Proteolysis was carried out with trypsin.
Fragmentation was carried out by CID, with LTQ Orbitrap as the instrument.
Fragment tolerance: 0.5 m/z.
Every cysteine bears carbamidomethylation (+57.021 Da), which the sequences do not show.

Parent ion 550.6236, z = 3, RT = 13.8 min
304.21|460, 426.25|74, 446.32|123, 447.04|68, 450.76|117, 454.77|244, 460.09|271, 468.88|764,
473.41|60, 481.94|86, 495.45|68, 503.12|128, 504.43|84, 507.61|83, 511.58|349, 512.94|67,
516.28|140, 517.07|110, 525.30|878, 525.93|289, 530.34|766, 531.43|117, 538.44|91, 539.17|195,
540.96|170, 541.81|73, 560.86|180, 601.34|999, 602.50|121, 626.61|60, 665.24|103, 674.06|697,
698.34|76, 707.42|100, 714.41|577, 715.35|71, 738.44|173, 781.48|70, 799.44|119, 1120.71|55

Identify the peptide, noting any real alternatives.
NKRPAMTHLAPEER
Confidence: confident, 99%

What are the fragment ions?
[(304.21, "y2"), (530.34, "y4"), (601.34, "y5"), (714.41, "y6"), (426.25, "y7++"), (626.61, "y11++"), (512.94, "y13+++"), (698.34, "b6"), (799.44, "b7"), (468.88, "b8++"), (525.30, "b9++"), (1120.71, "b10"), (560.86, "b10++"), (674.06, "b12++"), (738.44, "b13++"), (781.48, "b7-H2O"), (516.28, "b9-H2O++"), (531.43, "y4 M+1"), (602.50, "y5 M+1"), (715.35, "y6 M+1")]

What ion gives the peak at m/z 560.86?
Peak at m/z 560.86, assigned b10++: the first 10 residues (NKRPAMTHLA), charge 2+.